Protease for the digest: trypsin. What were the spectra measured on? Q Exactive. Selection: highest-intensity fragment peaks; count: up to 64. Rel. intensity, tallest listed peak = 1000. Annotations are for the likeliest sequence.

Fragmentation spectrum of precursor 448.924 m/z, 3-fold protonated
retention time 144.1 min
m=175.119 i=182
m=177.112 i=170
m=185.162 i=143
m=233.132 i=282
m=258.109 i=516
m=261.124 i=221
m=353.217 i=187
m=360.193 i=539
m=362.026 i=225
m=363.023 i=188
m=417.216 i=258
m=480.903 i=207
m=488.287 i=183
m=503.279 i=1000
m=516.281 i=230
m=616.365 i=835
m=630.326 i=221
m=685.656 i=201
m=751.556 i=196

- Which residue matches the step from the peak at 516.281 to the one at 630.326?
  The separation is 114.045, consistent with asparagine (N) at residue mass 114.043.

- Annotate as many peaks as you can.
  y5 503.279 | y6 616.365 | b2 261.124 | b3 360.193 | b4 417.216 | b5 516.281 | b6 630.326 | b4-CH4SO 353.217 | a2 233.132 | a5 488.287 | int ADA 258.109

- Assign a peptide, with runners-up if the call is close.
  M[+15.9949]LVGVNVLADAVK (confidence 99%)

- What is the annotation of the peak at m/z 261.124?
  m/z 261.124 is assigned as b2, that is, the first 2 residues (ML), charge 1+.

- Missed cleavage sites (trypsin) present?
  Count: 0.